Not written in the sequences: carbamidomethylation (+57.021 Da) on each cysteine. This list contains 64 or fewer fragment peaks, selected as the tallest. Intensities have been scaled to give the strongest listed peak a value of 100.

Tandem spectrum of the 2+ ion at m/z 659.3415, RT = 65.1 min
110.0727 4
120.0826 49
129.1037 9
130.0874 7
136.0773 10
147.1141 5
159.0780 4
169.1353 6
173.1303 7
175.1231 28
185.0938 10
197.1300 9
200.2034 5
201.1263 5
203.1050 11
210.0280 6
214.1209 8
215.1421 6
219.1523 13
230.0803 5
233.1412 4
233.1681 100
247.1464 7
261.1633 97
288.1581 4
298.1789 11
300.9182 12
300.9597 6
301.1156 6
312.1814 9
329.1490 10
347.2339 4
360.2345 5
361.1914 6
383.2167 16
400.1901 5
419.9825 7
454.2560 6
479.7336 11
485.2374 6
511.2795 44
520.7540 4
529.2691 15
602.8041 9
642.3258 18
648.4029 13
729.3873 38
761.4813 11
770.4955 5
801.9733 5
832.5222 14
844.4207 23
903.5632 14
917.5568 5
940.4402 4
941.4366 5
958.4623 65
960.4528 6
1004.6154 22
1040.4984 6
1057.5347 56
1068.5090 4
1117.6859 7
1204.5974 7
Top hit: IFVNDAFGAAHR - fairly high, 90%
Calculated monoisotopic mass: 1316.6626 Da
Error: +4.5 ppm
Explained intensity: 72%
Bonds covered: 10 of 11
Source protein: Phosphoglycerate kinase (pgk, A0A1D2KJJ8)
Protein's organism: Brochothrix thermosphacta
Stretches of unproven order: A6-F7
Marked peaks:
- y1+ +R, 175.1231
- y2+ +H, 312.1814
- y3+ +A, 383.2167
- y4+ +A, 454.2560
- y5+ +G, 511.2795
- y7+ +AF, 729.3873
- y8+ +D, 844.4207
- y9+ +N, 958.4623
- y9++, 479.7336
- y10+ +V, 1057.5347
- y10++, 529.2691
- y11+ +F, 1204.5974
- y11++, 602.8041
- b2+ +IF, 261.1633
- b3+ +V, 360.2345
- y9-H2O+, 940.4402
- y9-NH3+, 941.4366
- y10-NH3+, 1040.4984
- y10-NH3++, 520.7540
- b6-H2O+, 642.3258
- a2+, 233.1681
- int VN, 214.1209
- int FV-CO, 219.1523
- int ND, 230.0803
- int FV, 247.1464
- int NDA, 301.1156
- int VND, 329.1490
- int FVN, 361.1914
- int VNDA, 400.1901
- imm H, 110.0727
- imm F, 120.0826

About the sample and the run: Experimental condition: material: bacterial cells; medium: meat simulation medium; time: exponential growth phase. enzyme=trypsin. How were the spectra acquired? On Q Exactive HF-X, using HCD.